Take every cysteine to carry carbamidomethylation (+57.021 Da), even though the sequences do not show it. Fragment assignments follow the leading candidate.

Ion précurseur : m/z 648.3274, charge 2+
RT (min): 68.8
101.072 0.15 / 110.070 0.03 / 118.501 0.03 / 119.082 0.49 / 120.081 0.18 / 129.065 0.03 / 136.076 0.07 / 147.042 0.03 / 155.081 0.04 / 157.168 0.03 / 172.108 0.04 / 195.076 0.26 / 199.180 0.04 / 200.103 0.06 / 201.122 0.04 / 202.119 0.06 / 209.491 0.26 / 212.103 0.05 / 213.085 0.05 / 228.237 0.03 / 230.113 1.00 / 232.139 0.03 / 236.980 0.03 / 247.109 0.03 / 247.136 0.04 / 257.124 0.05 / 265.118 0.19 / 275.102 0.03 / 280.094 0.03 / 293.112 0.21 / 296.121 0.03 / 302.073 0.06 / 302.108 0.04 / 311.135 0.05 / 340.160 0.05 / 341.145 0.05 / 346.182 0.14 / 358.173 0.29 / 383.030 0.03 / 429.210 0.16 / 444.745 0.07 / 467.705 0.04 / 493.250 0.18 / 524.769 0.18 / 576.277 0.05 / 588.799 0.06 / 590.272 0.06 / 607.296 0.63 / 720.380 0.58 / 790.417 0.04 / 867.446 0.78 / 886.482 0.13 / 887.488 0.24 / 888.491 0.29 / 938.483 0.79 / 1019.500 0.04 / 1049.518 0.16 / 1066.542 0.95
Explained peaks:
y2 232.14
y3 346.18
y4 493.25
y5 607.30
y6 720.38
y7 867.45
y8 938.48
y9 1066.54
b2 230.11
b3 358.17
b4 429.21
b5 576.28
y5-NH3 590.27
y9-NH3 1049.52
b2-H2O 212.10
b2-NH3 213.09
b3-H2O 340.16
b3-NH3 341.15
a2 202.12
int QA-CO 172.11
int QA 200.10
int QQ 257.12
Q immonium 101.07
F immonium 120.08
Sequences that fit: {"TQQAFINFNGR": "high, 99%"}
PTMs: none; Formula: C57H86N18O17; Theoretical neutral mass: 1294.6418 Da; Mass error: -1.2 ppm; Intensity explained: 67%; Backbone bonds with an ion: 8 of 10; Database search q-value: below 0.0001; From protein: D-alanine--D-alanyl carrier protein ligase (dltA, A0A3S6QSW9); Location: 384-394; Measured neutral mass: 1294.640 Da

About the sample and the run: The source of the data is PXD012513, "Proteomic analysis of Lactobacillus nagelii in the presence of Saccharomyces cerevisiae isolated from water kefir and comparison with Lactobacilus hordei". Digested with trypsin. For these measurements the instrument was Q Exactive HF and fragmentation was done by HCD.